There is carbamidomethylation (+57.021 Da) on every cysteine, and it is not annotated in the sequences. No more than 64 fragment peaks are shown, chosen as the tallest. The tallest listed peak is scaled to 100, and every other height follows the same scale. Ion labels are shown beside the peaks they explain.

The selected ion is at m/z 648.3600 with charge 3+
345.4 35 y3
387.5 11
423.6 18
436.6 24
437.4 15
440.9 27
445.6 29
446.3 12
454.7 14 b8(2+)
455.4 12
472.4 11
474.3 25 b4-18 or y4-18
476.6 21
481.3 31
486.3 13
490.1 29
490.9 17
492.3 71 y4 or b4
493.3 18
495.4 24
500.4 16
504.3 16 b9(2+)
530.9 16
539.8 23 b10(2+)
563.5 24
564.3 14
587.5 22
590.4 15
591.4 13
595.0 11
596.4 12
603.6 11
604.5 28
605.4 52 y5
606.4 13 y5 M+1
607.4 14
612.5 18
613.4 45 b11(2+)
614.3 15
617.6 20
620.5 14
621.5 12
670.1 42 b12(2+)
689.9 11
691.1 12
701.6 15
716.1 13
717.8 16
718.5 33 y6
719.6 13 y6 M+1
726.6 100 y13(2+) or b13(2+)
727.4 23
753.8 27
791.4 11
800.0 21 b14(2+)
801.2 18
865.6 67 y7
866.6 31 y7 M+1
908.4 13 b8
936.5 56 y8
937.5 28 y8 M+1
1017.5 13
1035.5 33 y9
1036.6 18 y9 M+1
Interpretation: HEKPDTTVVAFLIFPTK
Reliability: secure
Close rivals: n/a
Molecular formula: C92H143N21O25 | Calculated mass: 1942.0564 Da | Error: +0.9 ppm | Bonds covered: 6 of 16 | Protein match: Glycogen [starch] synthase (Glys, Q9VFC8) | Position in protein: 386-402 | Order not fixed by the main ion series: H1-V8, I13-F14, P15-K17

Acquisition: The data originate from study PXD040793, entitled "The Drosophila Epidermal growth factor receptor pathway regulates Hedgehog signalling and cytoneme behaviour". Species sampled: Drosophila melanogaster. Sample conditions: material: whole larvae; genotype: act-Gal4, Gal80ts > UAS-Ihog-RFP; treatment: RFP-Trap pull-down of Ihog-RFP; time: 18 h transgene expression; extract: RFP-Trap immunoprecipitate. Peptides were produced with trypsin as the protease. Run on LTQ Orbitrap Velos, fragmented with CID. MS2 resolution: low (0.5 m/z tolerance).